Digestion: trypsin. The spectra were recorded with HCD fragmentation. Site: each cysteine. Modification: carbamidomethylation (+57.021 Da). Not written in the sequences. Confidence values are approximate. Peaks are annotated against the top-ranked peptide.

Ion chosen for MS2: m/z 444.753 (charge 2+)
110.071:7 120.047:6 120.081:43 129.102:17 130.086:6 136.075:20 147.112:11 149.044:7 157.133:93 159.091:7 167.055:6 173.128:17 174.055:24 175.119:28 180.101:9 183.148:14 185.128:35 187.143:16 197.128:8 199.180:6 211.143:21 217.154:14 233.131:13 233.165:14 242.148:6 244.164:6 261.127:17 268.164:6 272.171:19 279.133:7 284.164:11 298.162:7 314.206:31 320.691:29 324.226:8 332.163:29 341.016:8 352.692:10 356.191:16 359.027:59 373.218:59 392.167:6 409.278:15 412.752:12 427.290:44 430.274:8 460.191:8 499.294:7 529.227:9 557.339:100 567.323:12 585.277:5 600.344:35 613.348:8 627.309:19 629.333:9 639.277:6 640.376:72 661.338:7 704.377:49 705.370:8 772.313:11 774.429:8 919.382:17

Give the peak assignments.
* 175.119 = y1 +R
* 373.218 = y3 +PT
* 557.339 = y5 +LA
* 704.377 = y6 +M[+15.9949]
* 352.692 = y6^2
* 185.128 = b2 +AL
* 332.163 = b3 +M[+15.9949]
* 356.191 = y3-17
* 640.376 = y6-64
* 320.691 = y6-64^2
* 268.164 = b3-64
* 157.133 = a2
* 412.752 = precursor-64^2

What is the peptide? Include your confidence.
1. ALM[+15.9949]LAPTR (confidence 98%)

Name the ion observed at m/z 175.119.
m/z 175.119: y1, the last residue (R), charge 1+.

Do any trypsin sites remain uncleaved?
Zero.